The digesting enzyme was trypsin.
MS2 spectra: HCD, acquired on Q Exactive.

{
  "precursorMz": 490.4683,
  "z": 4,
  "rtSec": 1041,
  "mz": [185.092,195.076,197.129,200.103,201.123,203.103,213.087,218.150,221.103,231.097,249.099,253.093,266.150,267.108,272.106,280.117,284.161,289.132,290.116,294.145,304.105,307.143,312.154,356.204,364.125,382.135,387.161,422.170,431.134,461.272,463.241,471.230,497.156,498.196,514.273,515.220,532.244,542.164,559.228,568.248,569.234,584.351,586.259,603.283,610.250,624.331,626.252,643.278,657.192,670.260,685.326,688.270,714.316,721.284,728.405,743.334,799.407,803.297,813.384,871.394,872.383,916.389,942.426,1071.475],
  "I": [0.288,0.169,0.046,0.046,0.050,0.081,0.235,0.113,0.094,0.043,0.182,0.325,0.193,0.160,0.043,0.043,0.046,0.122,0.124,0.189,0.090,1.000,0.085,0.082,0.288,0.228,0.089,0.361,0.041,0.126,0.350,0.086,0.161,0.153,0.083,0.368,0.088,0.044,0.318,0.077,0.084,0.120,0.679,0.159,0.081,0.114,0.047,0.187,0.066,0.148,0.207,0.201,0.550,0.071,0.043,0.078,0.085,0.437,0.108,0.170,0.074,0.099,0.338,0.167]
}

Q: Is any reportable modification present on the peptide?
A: Reportable modification: yes; carbamidomethylation on C15.

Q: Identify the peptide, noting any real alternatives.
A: ETVAQRDDQLDEHDC(+57.02)K - 99%

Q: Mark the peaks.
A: 203.103 [a2], 213.087 [b2-H2O], 231.097 [b2], 280.117 [y4++], 289.132 [y2-H2O], 290.116 [y2-NH3], 307.143 [y2], 312.154 [b3-H2O], 356.204 [internal-AQR], 364.125 [internal-DEH-H2O], 382.135 [internal-DEH], 387.161 [y9+++], 422.170 [y3], 471.230 [internal-AQRD], 515.220 [internal-QRDD], 542.164 [internal-EHDC(+57.02)], 559.228 [y4], 670.260 [y5-H2O], 688.270 [y5], 803.297 [y6], 916.389 [y7]

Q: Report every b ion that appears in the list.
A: b2.

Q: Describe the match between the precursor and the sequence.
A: Using the theoretical m/z of 490.4682, one obtains an error of +0.3 ppm.

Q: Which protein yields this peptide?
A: Uncharacterized protein (LMXM_23_0080, E9AW08), residues 336 to 351.

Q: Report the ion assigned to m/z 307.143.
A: m/z 307.143 is labelled y2, which refers to the last 2 residues (CK), charge 1+.